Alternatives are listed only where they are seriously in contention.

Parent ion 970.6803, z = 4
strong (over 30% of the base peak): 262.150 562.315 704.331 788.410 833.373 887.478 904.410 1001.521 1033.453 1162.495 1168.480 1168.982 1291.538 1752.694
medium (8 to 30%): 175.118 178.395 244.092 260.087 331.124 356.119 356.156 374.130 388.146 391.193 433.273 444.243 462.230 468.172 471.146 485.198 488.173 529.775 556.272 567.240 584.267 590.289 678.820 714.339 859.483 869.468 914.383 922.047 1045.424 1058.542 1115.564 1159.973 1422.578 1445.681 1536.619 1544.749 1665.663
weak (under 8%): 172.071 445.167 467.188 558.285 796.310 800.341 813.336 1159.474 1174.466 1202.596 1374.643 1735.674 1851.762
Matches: {"[+304.2071]-QEPEVNGGSGDAVPSGNEVSENMEEEAENQAESR": 0.99}
Precursor mass error: -0.6 ppm | Intensity explained: 82% | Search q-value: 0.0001 | Neutral mass: 3878.692 Da | Order not shown by the fragments: P3-E4, G10-D11, P14-E18
Peak labels: 172.071: int NG | 175.118: y1 | 244.092: int NE | 260.087: int SGD | 262.150: y2 | 331.124: int SEN | 356.156: int PSGN | 388.146: int SGNE | 391.193: y3 | 433.273: b1 | 462.230: y4 | 485.198: int PSGNE | 562.315: b2 | 584.267: int PSGNEV | 590.289: y5 | 704.331: y6 | 788.410: b4 | 833.373: y7 | 859.483: a5 | 869.468: b5-H2O | 887.478: b5 | 904.410: y8 | 1001.521: b6 | 1033.453: y9 | 1058.542: b7 | 1115.564: b8 | 1159.474: y21-H2O++ | 1159.973: y21-NH3++ | 1162.495: y10 | 1168.480: y21++ | 1168.982: y21++ isotope | 1202.596: b9 | 1291.538: y11 | 1374.643: b11 | 1422.578: y12 | 1445.681: b12 | 1536.619: y13 | 1544.749: b13 | 1665.663: y14 | 1735.674: y15-NH3 | 1752.694: y15 | 1851.762: y16

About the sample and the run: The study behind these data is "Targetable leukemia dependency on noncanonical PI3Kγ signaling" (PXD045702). The sample was taken from Homo sapiens. The sample: extract: phosphopeptide enrichment (Fe-NTA). Proteolytic enzyme: trypsin. Recorded with HCD fragmentation (instrument: Orbitrap Fusion Lumos).